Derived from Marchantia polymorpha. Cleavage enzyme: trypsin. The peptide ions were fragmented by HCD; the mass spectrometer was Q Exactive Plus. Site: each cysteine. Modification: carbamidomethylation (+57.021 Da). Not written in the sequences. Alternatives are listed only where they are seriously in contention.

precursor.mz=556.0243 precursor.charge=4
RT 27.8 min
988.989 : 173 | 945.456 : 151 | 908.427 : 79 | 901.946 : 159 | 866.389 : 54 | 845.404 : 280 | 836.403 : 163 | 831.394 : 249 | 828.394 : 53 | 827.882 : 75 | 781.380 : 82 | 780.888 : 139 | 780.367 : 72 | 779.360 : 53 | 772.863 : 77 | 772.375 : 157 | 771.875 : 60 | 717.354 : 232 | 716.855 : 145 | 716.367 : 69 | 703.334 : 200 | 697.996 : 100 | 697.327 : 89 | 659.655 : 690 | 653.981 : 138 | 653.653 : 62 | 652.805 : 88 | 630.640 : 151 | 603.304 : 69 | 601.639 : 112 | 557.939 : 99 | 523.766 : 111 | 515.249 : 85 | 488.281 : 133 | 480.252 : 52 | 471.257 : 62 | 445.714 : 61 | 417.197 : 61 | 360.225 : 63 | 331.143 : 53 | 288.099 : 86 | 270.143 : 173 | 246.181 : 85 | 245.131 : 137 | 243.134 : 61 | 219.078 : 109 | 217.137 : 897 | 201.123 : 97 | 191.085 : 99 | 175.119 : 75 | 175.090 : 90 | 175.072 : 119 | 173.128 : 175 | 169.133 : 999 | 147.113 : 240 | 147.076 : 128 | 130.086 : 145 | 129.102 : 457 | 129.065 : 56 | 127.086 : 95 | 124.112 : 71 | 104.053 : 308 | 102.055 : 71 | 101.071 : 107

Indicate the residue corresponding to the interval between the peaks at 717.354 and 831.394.
For a gap of 114.040, the match is asparagine (N), with residue mass 114.043.

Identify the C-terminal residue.
K, that is, lysine.

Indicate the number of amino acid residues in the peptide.
19 residues.

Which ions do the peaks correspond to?
147.113 y1 +K | 246.181 y2 +V | 360.225 y3 +N | 488.281 y4 +Q | 603.304 y5 +D | 717.354 y6 +N | 831.394 y7 +N | 480.252 y8(2+) +K | 652.805 y11(2+) +EES | 716.855 y12(2+) +K | 780.888 y13(2+) +Q | 845.404 y14(2+) +E | 901.946 y15(2+) +I | 601.639 y15(3+) | 945.456 y16(2+) +S | 630.640 y16(3+) | 988.989 y17(2+) +S | 659.655 y17(3+) | 703.334 y18(3+) +M | 245.131 b2 +IM | 523.766 b9(2+) | 129.102 y1-H2O | 130.086 y1-NH3 | 471.257 y4-NH3 | 771.875 y13-H2O(2+) | 772.375 y13-NH3(2+) | 836.403 y14-H2O(2+) | 515.249 b9-NH3(2+) | 217.137 a2 | 147.076 internal-SS-CO | 173.128 internal-SI-CO | 175.072 internal-SS | 191.085 internal-MS-CO | 201.123 internal-SI | 219.078 internal-MS | 243.134 internal-IE | 417.197 internal-SSIE | 101.071 imm(Q) | 102.055 imm(E) | 104.053 imm(M)

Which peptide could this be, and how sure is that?
IMSSIEQKEESKNNDQNVK (99%)

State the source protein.
14-3-3 domain-containing protein (Mp_7g14230, A0AAF6BZG6), residues 65 to 83; number of other genes with the same peptide: 1.

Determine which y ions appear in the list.
y1, y2, y3, y4, y5, y6, y7, y8, y11, y12, y13, y14, y15, y16, y17 and y18.

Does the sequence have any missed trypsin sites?
Missed sites: 2, after K8 and K12.

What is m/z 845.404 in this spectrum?
m/z 845.404 is assigned as y14(2+), that is, the last 14 residues (EQKEESKNNDQNVK), charge 2+.